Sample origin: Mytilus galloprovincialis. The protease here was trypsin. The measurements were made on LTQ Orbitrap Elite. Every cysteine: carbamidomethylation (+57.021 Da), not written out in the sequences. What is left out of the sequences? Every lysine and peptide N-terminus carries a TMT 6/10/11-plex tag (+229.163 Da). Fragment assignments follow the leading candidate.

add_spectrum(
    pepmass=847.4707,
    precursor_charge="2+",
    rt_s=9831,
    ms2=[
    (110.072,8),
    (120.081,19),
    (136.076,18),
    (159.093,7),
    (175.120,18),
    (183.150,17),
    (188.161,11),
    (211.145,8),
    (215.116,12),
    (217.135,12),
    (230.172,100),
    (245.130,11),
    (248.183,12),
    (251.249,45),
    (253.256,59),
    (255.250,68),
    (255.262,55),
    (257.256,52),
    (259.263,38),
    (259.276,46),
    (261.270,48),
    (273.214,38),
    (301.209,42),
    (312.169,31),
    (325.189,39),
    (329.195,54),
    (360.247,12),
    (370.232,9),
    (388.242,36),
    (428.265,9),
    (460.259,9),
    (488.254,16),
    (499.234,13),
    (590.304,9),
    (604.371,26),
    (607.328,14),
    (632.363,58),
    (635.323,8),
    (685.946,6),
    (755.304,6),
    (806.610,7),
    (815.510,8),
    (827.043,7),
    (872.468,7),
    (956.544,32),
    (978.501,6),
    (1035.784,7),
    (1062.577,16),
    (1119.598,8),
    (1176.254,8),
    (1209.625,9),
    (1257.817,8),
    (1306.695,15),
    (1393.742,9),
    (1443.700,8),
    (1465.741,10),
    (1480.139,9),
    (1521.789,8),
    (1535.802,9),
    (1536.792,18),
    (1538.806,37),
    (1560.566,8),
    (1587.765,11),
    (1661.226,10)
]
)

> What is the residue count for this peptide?
Residue count: 13.

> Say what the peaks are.
cleaved tag (230.172) | b4 (632.363) | y3 (329.195) | b1 (301.209) | PLN internal (325.189) | a1 (273.214) | b2 (388.242) | b7 (956.544) | y3-NH3 (312.169) | a4 (604.371) | immonium F (120.081) | immonium Y (136.076) | y1 (175.120) | PLNY internal (488.254) | y9 (1062.577) | y11 (1306.695) | a2 (360.247) | y2-NH3 (215.116) | y12 (1393.742) | y4 (428.265) | b2-H2O (370.232) | PLNYF internal (635.323) | b8 (1119.598)

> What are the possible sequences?
  ASPFPLNYFVPGR (high, 99%)

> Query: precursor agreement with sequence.
Calculated m/z 847.4668 implies an error of +4.6 ppm.

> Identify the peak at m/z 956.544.
The peak at m/z 956.544 comes from b7, that is, the first 7 residues (ASPFPLN), charge 1+.

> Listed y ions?
y1, y3, y4, y9, y11 and y12.

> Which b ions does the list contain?
b1, b2, b4, b7 and b8.